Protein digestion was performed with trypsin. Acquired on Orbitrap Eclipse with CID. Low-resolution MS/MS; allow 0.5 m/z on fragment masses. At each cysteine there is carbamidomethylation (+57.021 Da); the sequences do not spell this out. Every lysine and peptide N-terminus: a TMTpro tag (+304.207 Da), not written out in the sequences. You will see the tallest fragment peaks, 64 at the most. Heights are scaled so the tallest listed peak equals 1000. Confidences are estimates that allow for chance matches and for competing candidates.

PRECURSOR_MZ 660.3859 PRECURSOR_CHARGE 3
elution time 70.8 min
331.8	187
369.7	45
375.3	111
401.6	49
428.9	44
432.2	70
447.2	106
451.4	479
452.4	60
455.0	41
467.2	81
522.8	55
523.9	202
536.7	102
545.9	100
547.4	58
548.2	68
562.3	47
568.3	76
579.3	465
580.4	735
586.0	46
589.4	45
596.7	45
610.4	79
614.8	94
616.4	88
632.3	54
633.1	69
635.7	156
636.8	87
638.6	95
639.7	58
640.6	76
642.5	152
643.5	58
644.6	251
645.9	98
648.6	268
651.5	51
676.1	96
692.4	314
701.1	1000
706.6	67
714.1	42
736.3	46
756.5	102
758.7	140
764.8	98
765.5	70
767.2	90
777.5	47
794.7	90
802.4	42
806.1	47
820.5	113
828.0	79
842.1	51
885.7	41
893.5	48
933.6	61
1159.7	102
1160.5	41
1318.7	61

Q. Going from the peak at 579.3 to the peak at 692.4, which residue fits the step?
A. The residue mass of leucine or isoleucine (L/I) is 113.1, which matches the gap of 113.1.

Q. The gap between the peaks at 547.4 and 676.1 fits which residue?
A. The spacing of 128.7 matches glutamate (E), whose residue mass is 129.0.

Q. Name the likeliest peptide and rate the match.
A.
- ELEQQNLQLQK (99%)

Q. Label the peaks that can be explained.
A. 701.1 = b9++; 580.4 = b7++; 451.4 = y1; 579.3 = y2; 692.4 = y3; 644.6 = b8++; 523.9 = b6++; 820.5 = y4; 1159.7 = b7; 764.8 = b10++ or y10-H2O++; 676.1 = b3; 467.2 = y5++ or b5++; 933.6 = y5; 452.4 = y1 isotope; 547.4 = b2; 562.3 = y2-NH3; 802.4 = y4-H2O; 1160.5 = b7 isotope

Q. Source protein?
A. Cingulin (Cgn, P59242), residues 666 to 676.

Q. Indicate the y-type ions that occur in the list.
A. y1, y2, y3, y4 and y5.